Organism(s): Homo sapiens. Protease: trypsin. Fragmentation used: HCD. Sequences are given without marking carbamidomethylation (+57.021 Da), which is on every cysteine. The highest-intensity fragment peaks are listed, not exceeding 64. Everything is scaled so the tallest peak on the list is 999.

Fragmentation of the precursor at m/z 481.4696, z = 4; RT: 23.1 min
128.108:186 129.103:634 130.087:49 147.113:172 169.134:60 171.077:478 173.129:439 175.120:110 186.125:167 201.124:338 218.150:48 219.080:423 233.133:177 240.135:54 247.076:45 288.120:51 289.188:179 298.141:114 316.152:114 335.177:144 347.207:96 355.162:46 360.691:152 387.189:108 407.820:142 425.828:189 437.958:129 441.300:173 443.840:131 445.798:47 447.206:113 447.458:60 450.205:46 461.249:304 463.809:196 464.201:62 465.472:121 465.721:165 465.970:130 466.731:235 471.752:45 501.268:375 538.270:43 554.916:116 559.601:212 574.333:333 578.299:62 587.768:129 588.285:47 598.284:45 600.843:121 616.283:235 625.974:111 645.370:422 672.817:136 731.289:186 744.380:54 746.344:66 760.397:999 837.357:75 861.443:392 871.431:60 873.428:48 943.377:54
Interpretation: DMGKM(+15.99)LGGDEEKDPDAAK, 0.95
Elemental formula: C77H127N21O32S2
Share of listed intensity explained: 33%
Bonds covered: 10 of 17
Source protein: Complexin-1 (CPLX1, O14810)
Protein positions: 15-32
Neutral mass: 1921.849 Da
Order not fixed by the main ion series: D1-M2, G3-K4, L6-G7, G8-E10, K12-D13, P14-D15
Ion assignments: 147.113 = y1 | 218.150 = y2 | 289.188 = y3 | 501.268 = y5 | 744.380 = y7 | 873.428 = y8 | 587.768 = y11(2+) | 672.817 = y13(2+) | 746.344 = y14(2+) | 559.601 = y16(3+) | 247.076 = b2 | 129.103 = y1-H2O | 130.087 = y1-NH3 | 201.124 = y2-NH3 | 387.189 = y4-NH3 | 598.284 = y6-H2O | 219.080 = a2 | 465.472 = parent-CH4SO(4+) | 355.162 = internal-PDAA | 464.201 = internal-MGKM(+15.99) | 465.721 = parent-CH4SO(4+) 13C | 465.970 = parent-CH4SO(4+) 13C2